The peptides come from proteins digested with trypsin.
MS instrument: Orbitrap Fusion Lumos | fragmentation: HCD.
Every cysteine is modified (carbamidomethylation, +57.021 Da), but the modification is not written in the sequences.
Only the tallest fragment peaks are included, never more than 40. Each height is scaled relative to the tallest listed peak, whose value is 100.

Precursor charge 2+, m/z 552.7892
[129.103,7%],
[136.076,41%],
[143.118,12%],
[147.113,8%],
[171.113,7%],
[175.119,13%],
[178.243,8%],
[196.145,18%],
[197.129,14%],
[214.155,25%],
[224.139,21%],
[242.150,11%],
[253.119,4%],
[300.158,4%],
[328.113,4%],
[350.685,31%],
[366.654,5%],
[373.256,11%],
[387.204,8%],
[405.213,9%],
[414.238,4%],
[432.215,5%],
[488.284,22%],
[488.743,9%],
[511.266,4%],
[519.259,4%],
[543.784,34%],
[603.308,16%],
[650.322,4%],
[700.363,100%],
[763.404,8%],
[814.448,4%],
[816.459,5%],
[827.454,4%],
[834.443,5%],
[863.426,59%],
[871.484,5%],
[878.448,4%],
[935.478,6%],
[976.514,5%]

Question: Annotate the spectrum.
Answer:
136.08: imm. Y
175.12: y1
214.16: a2
224.14: b2-H2O
242.15: b2
328.11: internal PDD
350.69: y6++
373.26: y3
387.20: b3-H2O
405.21: b3
432.22: y7++
488.28: y4
543.78: precursor-H2O++
603.31: y5
700.36: y6
863.43: y7
976.51: y8

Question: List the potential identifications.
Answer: QLYPDDVVR
Probability: 0.99

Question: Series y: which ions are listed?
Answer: y1, y3, y4, y5, y6, y7 and y8.

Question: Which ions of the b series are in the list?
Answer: b2 and b3.

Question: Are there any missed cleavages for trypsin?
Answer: None.

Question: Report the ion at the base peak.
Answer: Ion: y6. m/z: 700.363. Corresponds to the last 6 residues (PDDVVR), charge 1+.